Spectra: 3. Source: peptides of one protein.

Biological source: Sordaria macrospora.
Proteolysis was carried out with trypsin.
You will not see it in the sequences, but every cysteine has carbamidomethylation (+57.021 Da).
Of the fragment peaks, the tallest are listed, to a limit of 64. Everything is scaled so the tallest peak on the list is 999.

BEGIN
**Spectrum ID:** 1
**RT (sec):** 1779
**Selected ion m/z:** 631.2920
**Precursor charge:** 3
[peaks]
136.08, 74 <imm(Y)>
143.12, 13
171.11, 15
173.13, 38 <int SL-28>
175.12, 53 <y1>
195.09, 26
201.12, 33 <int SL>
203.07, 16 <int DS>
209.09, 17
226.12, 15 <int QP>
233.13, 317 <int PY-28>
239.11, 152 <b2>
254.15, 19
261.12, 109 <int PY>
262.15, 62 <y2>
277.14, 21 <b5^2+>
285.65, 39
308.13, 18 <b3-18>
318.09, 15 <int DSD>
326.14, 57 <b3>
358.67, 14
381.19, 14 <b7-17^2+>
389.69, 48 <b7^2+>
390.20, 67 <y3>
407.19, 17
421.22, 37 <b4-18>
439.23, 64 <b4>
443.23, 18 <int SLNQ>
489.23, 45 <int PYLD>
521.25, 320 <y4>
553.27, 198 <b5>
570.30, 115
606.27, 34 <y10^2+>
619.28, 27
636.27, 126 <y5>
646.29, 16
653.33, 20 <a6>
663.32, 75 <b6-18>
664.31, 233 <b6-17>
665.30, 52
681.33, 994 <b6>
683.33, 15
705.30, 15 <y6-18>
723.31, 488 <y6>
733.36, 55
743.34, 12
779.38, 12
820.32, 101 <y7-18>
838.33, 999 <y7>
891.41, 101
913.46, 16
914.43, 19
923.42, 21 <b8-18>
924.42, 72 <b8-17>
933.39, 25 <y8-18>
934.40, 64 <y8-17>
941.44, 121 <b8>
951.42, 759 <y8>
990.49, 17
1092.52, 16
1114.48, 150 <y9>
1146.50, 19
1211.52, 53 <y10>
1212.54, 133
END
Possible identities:
1. THSLNQPYLDSDMQSR (prob. 99%)

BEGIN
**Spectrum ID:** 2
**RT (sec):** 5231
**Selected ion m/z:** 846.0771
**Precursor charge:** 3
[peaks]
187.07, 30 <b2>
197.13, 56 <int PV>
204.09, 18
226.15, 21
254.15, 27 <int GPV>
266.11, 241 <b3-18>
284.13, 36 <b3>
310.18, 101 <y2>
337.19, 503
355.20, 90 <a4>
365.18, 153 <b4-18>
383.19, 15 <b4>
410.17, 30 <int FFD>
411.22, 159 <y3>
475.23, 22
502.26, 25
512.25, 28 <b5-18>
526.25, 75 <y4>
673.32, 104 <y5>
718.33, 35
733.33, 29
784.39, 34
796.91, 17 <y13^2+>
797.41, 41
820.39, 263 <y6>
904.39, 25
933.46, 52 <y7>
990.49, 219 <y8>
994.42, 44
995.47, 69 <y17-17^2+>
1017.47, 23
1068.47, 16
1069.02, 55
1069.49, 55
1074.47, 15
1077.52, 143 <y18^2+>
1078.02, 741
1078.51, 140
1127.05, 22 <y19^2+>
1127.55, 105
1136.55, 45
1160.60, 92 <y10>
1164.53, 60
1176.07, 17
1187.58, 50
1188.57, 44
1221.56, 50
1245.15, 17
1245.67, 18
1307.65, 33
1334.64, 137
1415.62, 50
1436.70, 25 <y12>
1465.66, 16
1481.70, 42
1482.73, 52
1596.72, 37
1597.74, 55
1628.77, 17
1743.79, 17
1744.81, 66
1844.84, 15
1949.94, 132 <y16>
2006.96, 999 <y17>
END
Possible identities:
1. EGPVFGNQDRFEGLGIFFDTYK (prob. 99%)

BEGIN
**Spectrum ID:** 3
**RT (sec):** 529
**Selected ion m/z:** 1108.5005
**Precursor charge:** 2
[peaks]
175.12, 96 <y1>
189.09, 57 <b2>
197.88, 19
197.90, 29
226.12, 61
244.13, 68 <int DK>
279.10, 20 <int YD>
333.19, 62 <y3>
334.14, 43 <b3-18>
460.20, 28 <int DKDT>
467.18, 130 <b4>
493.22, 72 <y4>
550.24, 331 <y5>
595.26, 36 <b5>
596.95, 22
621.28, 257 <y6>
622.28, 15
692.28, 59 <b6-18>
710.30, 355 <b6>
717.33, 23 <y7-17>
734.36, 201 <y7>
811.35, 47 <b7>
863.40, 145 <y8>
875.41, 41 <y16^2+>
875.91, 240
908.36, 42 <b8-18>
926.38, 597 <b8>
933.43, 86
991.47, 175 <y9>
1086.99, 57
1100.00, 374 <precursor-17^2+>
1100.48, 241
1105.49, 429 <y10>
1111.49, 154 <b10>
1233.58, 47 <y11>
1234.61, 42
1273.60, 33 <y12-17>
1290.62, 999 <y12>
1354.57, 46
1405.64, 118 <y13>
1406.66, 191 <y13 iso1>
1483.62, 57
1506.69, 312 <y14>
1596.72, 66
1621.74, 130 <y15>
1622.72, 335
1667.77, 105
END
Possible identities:
1. TSYDKDTDGKNQELAGCSAR (prob. 99%)

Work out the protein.
L-type lectin-like domain-containing protein (SMACR_07079, A0A8S8ZP51).

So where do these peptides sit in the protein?
THSLNQPYLDSDMQSR (37-52), EGPVFGNQDRFEGLGIFFDTYK (122-143), TSYDKDTDGKNQELAGCSAR (163-182).

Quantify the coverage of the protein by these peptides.
Coverage by residue: 58 of 318 (18%).